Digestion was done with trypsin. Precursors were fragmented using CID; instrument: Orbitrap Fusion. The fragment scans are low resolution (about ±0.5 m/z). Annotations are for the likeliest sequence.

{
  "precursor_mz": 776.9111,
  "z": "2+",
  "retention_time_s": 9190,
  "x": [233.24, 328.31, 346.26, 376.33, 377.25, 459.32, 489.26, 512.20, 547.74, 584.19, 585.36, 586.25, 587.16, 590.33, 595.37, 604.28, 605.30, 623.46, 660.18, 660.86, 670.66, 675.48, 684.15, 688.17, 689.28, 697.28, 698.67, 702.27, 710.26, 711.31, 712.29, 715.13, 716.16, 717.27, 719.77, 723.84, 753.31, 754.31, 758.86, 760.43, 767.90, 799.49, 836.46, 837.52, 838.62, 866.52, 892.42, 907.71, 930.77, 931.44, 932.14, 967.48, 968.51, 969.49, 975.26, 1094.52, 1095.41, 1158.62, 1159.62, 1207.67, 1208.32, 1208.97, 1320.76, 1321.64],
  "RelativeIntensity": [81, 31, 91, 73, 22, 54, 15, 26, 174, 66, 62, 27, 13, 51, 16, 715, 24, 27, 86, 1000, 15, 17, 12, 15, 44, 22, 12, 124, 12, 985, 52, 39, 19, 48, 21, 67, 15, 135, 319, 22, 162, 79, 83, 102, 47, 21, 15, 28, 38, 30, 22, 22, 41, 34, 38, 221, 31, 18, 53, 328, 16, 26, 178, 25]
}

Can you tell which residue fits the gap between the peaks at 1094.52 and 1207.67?
They sit 113.15 apart, and that matches leucine or isoleucine (L/I) (residue mass 113.08).

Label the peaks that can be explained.
1207.67 is b9 | 1094.52 is b8 | 1320.76 is b10 | 767.90 is p-H2O 2+ | 754.31 is b4 | 702.27 is y7 | 346.26 is y3 | 233.24 is y2 | 799.49 is y8 | 459.32 is y4 | 328.31 is y3-H2O | 1095.41 is b8 13C | 623.46 is b3 | 1321.64 is b10 13C | 595.37 is a3

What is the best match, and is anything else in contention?
[TMT6plex]-TYEMPDGAIITL
Certainty: very high
Other candidates: none found

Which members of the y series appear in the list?
y2, y3, y4, y7 and y8.

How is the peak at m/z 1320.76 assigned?
The peak at m/z 1320.76 is b10: the first 10 residues (TYEMPDGAII), charge 1+.